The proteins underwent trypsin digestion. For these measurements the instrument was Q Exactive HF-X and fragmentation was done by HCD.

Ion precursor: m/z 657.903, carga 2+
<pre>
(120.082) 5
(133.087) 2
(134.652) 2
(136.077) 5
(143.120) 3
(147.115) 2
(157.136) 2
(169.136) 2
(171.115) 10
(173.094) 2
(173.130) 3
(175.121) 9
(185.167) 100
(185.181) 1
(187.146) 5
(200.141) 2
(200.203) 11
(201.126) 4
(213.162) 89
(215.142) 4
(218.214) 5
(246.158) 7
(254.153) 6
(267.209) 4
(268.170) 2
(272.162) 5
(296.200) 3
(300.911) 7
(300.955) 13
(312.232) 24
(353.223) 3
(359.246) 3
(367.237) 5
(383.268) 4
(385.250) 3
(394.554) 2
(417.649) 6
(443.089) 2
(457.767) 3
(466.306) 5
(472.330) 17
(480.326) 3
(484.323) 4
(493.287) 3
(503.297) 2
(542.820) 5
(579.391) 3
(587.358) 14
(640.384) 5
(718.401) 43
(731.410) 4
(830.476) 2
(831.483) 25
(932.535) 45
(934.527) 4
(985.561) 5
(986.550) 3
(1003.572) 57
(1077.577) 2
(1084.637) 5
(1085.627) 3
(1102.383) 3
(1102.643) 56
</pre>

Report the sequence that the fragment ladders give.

Precursor m/z 657.903 at 2+ works out to 1313.791 Da neutral mass.

y series | from C-terminus | start H2O + H+ (19.018):
y1 175.121: +156.103 = R
y2 246.158: +71.037 = A
y3 359.246: +113.088 = L/I
y4 472.330: +113.084 = L/I
y5 587.358: +115.028 = D
y6 718.401: +131.043 = M
y7 831.483: +113.082 = L/I
y8 932.535: +101.052 = T
y9 1003.572: +71.037 = A
y10 1102.643: +99.071 = V
Subtract the last y ion from the whole peptide (MH+): 212.16 = maybe L/I + V; order not shown

b ladder (N-terminus first), start = proton (1.007):
b2 213.162: +212.155 = maybe L/I + V; order not shown
b3 312.232: +99.070 = V
b4 383.268: +71.036 = A
b5 484.323: +101.055 = T

Sequence with mass gaps: {212.155}VATLMDLLAR. Read L as L or I.

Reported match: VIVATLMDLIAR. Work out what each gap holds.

The gap of 212.155 is VI, calculated 212.152.
Peptide mass: 1313.774 Da (calculated).

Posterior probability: 99%
Interpreted peaks: {"185.167": "a2+", "213.162": "b2+", "1003.572": "y9+", "1102.643": "y10+", "932.535": "y8+", "718.401": "y6+", "831.483": "y7+", "312.232": "b3+", "472.330": "y4+", "587.358": "y5+", "171.115": "internal VA", "175.121": "y1+", "246.158": "y2+", "254.153": "internal VAT-H2O", "272.162": "internal VAT", "985.561": "y9-H2O+", "466.306": "b5-H2O+", "542.820": "y10-H2O++", "1084.637": "y10-H2O+", "187.146": "internal TL-CO", "383.268": "b4+", "215.142": "internal TL", "484.323": "b5+", "579.391": "b6-H2O+", "143.120": "internal VA-CO", "986.550": "y9-NH3+", "385.250": "internal IVAT", "493.287": "y9-H2O++", "359.246": "y3+", "457.767": "y8-H2O++", "173.094": "internal AT"}